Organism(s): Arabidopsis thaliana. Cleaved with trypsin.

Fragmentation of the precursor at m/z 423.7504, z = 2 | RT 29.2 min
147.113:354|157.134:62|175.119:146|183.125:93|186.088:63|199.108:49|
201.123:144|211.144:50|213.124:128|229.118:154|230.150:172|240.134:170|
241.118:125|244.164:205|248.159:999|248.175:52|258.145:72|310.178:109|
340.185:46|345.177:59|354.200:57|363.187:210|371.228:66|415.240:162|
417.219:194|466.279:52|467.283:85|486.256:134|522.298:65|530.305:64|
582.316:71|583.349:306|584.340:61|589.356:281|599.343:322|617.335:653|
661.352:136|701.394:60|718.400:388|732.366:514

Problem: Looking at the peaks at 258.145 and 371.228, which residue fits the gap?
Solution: They sit 113.083 apart, and that matches leucine or isoleucine (L/I) (residue mass 113.084).

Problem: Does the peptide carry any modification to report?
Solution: No modification to report.

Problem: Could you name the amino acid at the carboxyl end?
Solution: Lysine, i.e. K.

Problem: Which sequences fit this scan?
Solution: {"KELIDTK": 0.99}

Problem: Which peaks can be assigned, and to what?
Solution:
147.113: y1
248.159: y2
363.187: y3
589.356: y5
718.400: y6
258.145: b2
371.228: b3
599.343: b5
345.177: y3-H2O
240.134: b2-H2O
241.118: b2-NH3
354.200: b3-NH3
467.283: b4-NH3
582.316: b5-NH3
230.150: a2
415.240: parent-NH3 2+
201.123: int(ID-CO)
229.118: int(ID)